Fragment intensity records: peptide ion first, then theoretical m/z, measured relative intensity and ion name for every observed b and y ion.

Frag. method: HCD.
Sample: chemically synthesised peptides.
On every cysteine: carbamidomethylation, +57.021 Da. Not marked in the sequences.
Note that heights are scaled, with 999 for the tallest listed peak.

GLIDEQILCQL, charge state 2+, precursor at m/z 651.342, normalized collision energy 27
Mz 132.102 Int 210 (y1), Mz 171.113 Int 210 (b2), Mz 260.160 Int 679 (y2), Mz 284.197 Int 190 (b3), Mz 399.224 Int 150 (b4), Mz 420.191 Int 999 (y3)
Mz 528.266 Int 190 (b5), Mz 533.275 Int 410 (y4), Mz 646.359 Int 220 (y5), Mz 656.325 Int 519 (b6), Mz 769.409 Int 799 (b7), Mz 774.418 Int 90 (y6)
Mz 882.493 Int 390 (b8), Mz 1042.524 Int 150 (b9), Mz 1170.582 Int 60 (b10)

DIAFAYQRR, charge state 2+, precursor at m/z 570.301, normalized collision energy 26
Mz 175.119 Int 120 (y1), Mz 229.118 Int 130 (b2), Mz 300.155 Int 130 (b3), Mz 347.193 Int 20 (y5^2), Mz 420.727 Int 40 (y6^2), Mz 447.224 Int 30 (b4)
Mz 456.246 Int 120 (y7^2), Mz 459.279 Int 10 (y3), Mz 512.788 Int 999 (y8^2), Mz 518.261 Int 30 (b5), Mz 622.342 Int 30 (y4), Mz 693.379 Int 40 (y5)
Mz 840.448 Int 20 (y6), Mz 911.485 Int 20 (y7), Mz 965.484 Int 70 (b8)